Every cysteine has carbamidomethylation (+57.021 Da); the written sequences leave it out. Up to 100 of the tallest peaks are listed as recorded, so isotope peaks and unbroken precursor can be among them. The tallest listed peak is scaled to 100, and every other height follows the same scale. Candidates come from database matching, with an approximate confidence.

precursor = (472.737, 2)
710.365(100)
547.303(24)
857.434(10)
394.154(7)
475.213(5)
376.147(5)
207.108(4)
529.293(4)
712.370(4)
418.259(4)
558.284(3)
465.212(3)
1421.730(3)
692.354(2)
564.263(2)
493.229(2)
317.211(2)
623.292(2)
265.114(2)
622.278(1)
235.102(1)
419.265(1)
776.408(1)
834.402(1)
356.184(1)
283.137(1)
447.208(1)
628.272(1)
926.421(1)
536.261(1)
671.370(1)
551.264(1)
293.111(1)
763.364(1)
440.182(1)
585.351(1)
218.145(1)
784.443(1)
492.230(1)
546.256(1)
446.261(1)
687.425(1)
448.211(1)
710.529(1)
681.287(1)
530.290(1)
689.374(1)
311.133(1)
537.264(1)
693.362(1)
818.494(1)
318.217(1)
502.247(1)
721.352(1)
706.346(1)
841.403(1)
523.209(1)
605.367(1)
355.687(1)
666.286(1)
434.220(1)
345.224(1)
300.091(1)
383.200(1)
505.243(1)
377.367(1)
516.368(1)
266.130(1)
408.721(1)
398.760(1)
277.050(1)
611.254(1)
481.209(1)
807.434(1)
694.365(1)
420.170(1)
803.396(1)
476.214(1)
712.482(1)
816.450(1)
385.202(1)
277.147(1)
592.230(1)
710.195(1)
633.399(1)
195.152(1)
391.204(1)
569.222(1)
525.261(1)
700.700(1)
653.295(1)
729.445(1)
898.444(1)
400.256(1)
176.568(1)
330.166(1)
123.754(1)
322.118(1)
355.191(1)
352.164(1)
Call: SFYETVAK, 99%
Formula: C44H65N9O14
Theoretical neutral mass: 943.4651 Da
Bond coverage: 6 of 7
Protein match: Flavodoxin-like domain-containing protein (PDIGIT_LOCUS4620, A0A9W4U8N4)
Explained peaks: 207.108 = a2 | 218.145 = y2 | 235.102 = b2 | 265.114 = YE-28 internal | 293.111 = YE internal | 317.211 = y3 | 318.217 = y3 isotope | 355.687 = y6^2+ | 376.147 = YET-18 internal | 394.154 = YET internal | 400.256 = y4-18 | 418.259 = y4 | 419.265 = y4 isotope | 529.293 = y5-18 | 547.303 = y5 | 692.354 = y6-18 | 693.362 = y6-18 isotope | 694.365 = y6-18 2nd isotope | 710.365 = y6 | 857.434 = y7

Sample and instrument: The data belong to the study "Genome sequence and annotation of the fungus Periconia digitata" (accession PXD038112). The sample material stems from Periconia digitata. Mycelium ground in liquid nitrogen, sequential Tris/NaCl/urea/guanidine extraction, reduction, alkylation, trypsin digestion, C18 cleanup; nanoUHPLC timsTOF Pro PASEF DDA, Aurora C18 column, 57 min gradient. Sample details: strain: Y3 (CNCM I-4278); material: mycelium. Proteins were cut into peptides with trypsin. Instrument of acquisition: timsTOF Pro.